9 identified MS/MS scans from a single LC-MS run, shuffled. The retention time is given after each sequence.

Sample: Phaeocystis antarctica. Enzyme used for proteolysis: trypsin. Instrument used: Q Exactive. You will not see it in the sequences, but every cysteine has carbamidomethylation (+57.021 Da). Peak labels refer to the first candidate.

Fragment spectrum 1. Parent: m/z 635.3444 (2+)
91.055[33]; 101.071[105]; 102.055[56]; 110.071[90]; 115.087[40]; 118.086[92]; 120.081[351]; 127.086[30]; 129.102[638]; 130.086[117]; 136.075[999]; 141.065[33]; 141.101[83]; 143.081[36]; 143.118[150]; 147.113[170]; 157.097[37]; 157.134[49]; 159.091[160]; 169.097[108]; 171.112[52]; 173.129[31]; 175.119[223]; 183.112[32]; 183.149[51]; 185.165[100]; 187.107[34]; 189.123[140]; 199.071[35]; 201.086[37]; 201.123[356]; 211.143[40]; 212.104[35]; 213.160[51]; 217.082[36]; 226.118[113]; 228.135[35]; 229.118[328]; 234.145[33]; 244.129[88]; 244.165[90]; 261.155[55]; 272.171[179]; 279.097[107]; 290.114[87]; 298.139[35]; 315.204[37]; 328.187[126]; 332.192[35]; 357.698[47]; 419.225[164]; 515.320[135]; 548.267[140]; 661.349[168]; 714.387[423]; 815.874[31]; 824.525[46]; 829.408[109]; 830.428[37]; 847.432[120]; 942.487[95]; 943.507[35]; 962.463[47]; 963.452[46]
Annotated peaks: y6 714.387, a2 201.123, b2 229.118, y1 175.119, b3 328.187, y7 829.408, immonium Q 101.071, y8 942.487, y6 2+ 357.698
Rank 1: DLVLDPNSIQR
Reliability: 95%
Lower-ranked matches: n/a
Likely interfering peptide: GSYDWLESANK, 2+, precursor 635.29. Ions: y1 147.113, y2 261.155, y3 332.192, y4 419.225, y5 548.267, y6 661.349, y7 847.432
Eluted at 57.6 min

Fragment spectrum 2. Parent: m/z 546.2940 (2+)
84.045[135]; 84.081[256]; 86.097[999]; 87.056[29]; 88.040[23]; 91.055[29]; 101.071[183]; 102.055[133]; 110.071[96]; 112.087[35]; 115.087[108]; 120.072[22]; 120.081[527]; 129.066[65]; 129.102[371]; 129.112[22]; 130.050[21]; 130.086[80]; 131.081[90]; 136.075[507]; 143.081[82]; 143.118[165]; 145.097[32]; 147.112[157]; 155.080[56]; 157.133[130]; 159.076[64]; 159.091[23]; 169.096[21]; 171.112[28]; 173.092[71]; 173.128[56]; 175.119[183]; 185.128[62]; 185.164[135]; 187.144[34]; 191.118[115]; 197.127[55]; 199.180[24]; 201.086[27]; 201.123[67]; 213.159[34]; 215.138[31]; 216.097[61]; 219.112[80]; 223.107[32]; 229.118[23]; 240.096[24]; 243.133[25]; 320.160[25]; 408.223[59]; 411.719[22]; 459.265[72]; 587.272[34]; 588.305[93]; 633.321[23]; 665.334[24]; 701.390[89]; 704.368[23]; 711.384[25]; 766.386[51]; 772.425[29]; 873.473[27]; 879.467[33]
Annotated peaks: immonium L/I 86.097, immonium F 120.081, y1 175.119, immonium E-H2O 84.045, immonium E 102.055, a2 191.118, y6 588.305, y7 701.390, b2 219.112, y5 459.265, immonium R-NH3 112.087, y8 772.425, y9 873.473, b3 320.160, b7 704.368, b6 633.321, immonium R 129.112
Rank 1: FATALEAVGGR
Reliability: 99%
Lower-ranked matches: n/a
Eluted at 49.7 min

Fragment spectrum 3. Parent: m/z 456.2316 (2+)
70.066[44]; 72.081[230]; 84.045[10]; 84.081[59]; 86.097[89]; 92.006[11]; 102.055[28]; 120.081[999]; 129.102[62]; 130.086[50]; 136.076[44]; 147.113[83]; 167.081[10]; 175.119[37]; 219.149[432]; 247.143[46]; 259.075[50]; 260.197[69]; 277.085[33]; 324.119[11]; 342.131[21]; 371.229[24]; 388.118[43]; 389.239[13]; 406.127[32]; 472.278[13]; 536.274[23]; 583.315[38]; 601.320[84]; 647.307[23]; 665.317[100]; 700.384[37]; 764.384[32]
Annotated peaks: immonium F 120.081, a2 219.149, immonium V 72.081, y5 665.317, immonium L/I 86.097, y5-CH4SO 601.320, y1 147.113, y2 260.197, y1-H2O 129.102, immonium K-NH3 84.081, y1-NH3 130.086, internal-EM(+15.99)-H2O 259.075, b2 247.143, internal-EM(+15.99)E-H2O 388.118, y6-CH4SO 700.384, internal-EM(+15.99) 277.085, y6 764.384, internal-EM(+15.99)E 406.127, immonium E 102.055, y3-H2O 371.229, y5-H2O 647.307, y4 536.274, y4-CH4SO 472.278, y3 389.239, immonium E-H2O 84.045
Rank 1: FVEM(+15.99)EIK
Reliability: 99%
Lower-ranked matches: n/a
Eluted at 28.4 min

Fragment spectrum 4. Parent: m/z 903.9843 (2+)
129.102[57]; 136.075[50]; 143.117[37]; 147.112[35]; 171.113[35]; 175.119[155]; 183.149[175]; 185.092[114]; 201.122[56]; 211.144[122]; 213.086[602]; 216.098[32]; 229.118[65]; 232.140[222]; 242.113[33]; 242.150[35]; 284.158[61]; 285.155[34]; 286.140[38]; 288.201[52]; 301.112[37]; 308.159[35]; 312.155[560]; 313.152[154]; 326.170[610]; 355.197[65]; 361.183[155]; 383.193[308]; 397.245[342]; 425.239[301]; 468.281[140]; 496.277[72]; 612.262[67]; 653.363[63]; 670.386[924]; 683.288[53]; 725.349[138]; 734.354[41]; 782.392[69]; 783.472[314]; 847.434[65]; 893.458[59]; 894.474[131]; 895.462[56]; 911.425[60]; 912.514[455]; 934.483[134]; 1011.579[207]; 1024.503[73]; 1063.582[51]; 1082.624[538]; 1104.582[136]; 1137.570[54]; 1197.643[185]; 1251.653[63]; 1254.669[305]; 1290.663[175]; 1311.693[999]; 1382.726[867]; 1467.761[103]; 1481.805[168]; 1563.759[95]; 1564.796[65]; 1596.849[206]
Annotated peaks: y13 1311.693, y6 670.386, y14 1382.726, b3 326.170, internal-PD 213.086, internal-PDV 312.155, y10 1082.624, y8 912.514, a4 397.245, y7 783.472, internal-PDVA 383.193, y12 1254.669, b4 425.239, y2 232.140, y9 1011.579, y11 1197.643, a2 183.149, y15 1481.805, y3 361.183, y1 175.119, a5 468.281, b8 725.349, b2 211.144, internal-PD-CO 185.092, b11 1024.503, b5 496.277, y17 2+ 847.434, internal-VE 229.118, y6-NH3 653.363, internal-VE-CO 201.122, b10 895.462, b12 1137.570, internal-DVA 286.140, internal-AGGD 301.112, internal-VA-CO 143.117, b3-H2O 308.159, internal-VA 171.113, internal-VAGG 285.155
Rank 1: LPDVAGGDAVEIPLVEGR
Reliability: 99%
Lower-ranked matches: n/a
Eluted at 85.3 min

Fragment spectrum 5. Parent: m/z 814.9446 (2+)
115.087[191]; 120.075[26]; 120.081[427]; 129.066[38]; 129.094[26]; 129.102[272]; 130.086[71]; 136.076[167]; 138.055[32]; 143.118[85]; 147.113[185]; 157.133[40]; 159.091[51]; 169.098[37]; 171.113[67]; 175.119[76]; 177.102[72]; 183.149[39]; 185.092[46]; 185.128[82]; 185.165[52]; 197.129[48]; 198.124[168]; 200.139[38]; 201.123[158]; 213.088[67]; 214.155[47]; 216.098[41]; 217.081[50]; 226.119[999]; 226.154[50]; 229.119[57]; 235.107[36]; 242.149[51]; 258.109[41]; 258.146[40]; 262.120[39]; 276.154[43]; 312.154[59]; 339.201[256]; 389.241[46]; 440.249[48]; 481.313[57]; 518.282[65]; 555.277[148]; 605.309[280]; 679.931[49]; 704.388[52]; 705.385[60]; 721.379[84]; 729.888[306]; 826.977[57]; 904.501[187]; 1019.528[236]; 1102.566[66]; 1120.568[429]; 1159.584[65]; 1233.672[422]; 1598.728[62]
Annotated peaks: y10 1120.568, y11 1233.672, y13 2+ 729.888, y5 605.309, y1-H2O 129.102, internal-LPQ 339.201, y9 1019.528, y8 904.501, y1 147.113, internal-PQLTD 555.277, a2 143.118, y13-NH3 2+ 721.379, y1-NH3 130.086, b2 171.113, y10-H2O 1102.566, y4 518.282, y6 704.388, internal-PQLT 440.249, y3 389.241, y2 276.154, y2-H2O 258.146
Rank 1: GLPQLTDSLVSELEK
Reliability: 99%
Lower-ranked matches: n/a
Eluted at 103.5 min

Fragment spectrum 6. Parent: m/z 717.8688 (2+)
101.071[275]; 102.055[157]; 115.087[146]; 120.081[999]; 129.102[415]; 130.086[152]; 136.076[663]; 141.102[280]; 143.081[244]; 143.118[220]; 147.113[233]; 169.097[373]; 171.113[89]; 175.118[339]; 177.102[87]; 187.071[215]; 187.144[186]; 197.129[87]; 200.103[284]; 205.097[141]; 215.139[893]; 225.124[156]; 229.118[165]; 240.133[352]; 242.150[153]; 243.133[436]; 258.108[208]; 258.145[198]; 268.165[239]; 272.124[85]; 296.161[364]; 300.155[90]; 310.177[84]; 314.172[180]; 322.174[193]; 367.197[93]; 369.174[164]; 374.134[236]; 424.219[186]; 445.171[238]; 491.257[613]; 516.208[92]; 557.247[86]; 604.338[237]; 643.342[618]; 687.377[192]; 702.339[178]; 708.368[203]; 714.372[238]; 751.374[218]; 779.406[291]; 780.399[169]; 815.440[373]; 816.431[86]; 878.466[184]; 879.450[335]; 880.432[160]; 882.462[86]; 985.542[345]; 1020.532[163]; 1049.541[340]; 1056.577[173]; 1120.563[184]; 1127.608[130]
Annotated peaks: immonium Y 136.076, y1-H2O 129.102, y8 779.406, y1 147.113, b2 187.071, y7 708.368, a3 258.145, y9 878.466, b9-H2O 780.399, y11 1020.532, immonium E 102.055, y1-NH3 130.086, b6 557.247, y2 310.177
Rank 1: ADVEAAVAAANAAYK
Reliability: 90%
Lower-ranked matches: n/a
Likely interfering peptide: ELAAGLQM(+15.99)LGSATR, 2+, precursor 717.38. Ions: y1 175.118, b2 243.133, b3 314.172, y5 491.257, y6 604.338, y7 751.374, y10 1049.541
Eluted at 56.1 min

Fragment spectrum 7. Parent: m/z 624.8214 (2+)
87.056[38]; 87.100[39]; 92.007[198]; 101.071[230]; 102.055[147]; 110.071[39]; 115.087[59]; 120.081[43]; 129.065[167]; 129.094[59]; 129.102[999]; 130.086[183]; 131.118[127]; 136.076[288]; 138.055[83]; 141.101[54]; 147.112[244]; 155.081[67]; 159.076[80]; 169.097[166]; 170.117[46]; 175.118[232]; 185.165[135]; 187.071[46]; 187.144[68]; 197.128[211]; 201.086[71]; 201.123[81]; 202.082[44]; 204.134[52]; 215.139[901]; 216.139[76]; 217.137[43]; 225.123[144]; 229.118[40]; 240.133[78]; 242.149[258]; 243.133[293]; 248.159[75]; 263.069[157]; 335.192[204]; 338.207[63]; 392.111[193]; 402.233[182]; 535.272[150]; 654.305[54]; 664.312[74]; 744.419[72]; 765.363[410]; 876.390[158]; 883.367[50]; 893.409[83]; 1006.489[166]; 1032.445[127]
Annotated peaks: y1-H2O 129.102, a2 215.139, y7 765.363, b2 243.133, y1 147.112, immonium Q 101.071, y3 335.192, y1-NH3 130.086, y9 1006.489, y8-NH3 876.390, y5 535.272, a1 102.055, b2-H2O 225.123, y8 893.409, y2 248.159, y6 664.312, b3-H2O 338.207
Rank 1: EILQTEAESTK
Reliability: 99%
Lower-ranked matches: n/a
Eluted at 28.4 min

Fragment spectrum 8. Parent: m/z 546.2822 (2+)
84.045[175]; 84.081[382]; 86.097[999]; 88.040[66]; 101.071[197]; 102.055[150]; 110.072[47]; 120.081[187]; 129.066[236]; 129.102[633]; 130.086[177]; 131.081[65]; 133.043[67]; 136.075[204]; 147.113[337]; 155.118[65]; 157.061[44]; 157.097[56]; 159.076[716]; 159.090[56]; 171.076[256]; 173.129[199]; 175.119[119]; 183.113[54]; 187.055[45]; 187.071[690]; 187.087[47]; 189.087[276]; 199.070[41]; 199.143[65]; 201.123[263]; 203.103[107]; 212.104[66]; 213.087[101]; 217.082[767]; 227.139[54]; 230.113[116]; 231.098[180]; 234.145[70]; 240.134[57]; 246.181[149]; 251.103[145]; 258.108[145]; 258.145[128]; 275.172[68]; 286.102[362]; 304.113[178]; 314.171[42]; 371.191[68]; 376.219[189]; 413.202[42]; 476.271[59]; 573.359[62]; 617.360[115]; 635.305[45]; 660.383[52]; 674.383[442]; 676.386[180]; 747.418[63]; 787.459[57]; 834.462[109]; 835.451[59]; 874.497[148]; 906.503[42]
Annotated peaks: immonium L/I 86.097, a2 159.076, b2 187.071, y1-H2O 129.102, immonium K-NH3 84.081, y1 147.113, y6 676.386, y1-NH3 130.086, immonium E-H2O 84.045, immonium E 102.055, y2 246.181, b3 258.108, a3 230.113, y8 834.462, a1 88.040, y7 747.418, y4 476.271
Rank 1: DAASASLTEVK
Reliability: 99%
Lower-ranked matches: n/a
Likely interfering peptide: TDSLGAGLTQK, 2+, precursor 545.79. Ions: b2 217.082, y2 275.172, b3 304.113, y3 376.219, y6 617.360, y7 674.383, y9 874.497
Eluted at 30.4 min

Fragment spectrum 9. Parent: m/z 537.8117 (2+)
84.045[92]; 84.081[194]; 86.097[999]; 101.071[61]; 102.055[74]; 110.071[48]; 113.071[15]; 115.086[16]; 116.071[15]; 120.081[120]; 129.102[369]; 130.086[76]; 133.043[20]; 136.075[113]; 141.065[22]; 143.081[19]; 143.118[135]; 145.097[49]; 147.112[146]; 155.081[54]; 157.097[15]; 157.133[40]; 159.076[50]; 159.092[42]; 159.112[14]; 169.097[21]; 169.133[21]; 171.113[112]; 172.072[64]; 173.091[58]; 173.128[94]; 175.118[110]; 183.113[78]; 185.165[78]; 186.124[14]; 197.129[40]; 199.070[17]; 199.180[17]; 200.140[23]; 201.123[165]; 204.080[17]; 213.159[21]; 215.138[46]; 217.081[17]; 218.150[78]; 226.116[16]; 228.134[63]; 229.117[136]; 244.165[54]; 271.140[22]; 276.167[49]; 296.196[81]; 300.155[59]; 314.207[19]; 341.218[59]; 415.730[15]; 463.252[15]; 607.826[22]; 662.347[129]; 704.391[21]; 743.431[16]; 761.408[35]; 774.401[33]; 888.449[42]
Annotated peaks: immonium L/I 86.097, y1-H2O 129.102, immonium K-NH3 84.081, b2 201.123, y1 147.112, y8 662.347, a2 173.128, b3-H2O 296.196, internal-LV-CO 185.165, y2 218.150, b2-H2O 183.113, y1-NH3 130.086, internal-VGA 228.134, internal-LVGA 341.218, internal-AS 159.076, y9 761.408, y2-H2O 200.140, internal-AS-H2O 141.065, internal-GAAA 271.140, internal-LV 213.159, internal-AA 143.081, b3 314.207, internal-AA-CO 115.086, y5 463.252, internal-VG 157.097
Rank 1: LSLVGAAASSAK
Reliability: 99%
Lower-ranked matches: n/a
Eluted at 42.3 min